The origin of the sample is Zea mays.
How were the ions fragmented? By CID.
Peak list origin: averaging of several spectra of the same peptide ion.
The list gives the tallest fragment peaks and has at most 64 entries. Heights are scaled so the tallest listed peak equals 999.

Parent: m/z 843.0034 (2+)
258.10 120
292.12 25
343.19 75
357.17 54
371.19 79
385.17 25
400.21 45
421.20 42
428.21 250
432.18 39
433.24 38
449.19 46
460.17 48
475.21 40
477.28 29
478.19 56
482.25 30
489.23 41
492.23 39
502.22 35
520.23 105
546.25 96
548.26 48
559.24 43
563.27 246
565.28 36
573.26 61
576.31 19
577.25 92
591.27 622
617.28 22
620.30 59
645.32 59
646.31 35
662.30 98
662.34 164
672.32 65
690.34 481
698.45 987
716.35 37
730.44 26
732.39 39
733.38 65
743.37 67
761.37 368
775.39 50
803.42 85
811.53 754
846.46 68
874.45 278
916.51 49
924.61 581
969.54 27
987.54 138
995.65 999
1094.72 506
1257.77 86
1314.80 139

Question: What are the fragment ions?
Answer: y6 at 698.45, y7 +L at 811.53, y8 +I at 924.61, y9 +A at 995.65, y10 +V at 1094.72, y11 +Y at 1257.77, y12 +G at 1314.80, b3 +AAD at 258.10, b4 +L at 371.19, b5 +G at 428.21, b6 +Y at 591.27, b7 +V at 690.34, b8 +A at 761.37, b9 +I at 874.45, b10 +L at 987.54, b6-H2O at 573.26, b7-H2O at 672.32, b8-H2O at 743.37, b10-H2O at 969.54, a4 at 343.19, a5 at 400.21, a6 at 563.27, a7 at 662.34, a8 at 733.38, a9 at 846.46, int(ADLG) at 357.17, int(LGYV) at 433.24, int(DLGY) at 449.19

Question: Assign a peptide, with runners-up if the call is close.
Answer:
- AADLGYVAILPSLLLR (99%)

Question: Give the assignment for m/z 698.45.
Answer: What appears at m/z 698.45 is y6, namely the last 6 residues (PSLLLR), charge 1+.

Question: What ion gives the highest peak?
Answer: Ion: y9. m/z: 995.65. Corresponds to the last 9 residues (AILPSLLLR), charge 1+.

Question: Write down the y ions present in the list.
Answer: y6, y7, y8, y9, y10, y11 and y12.

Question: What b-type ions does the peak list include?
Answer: b3, b4, b5, b6, b7, b8, b9 and b10.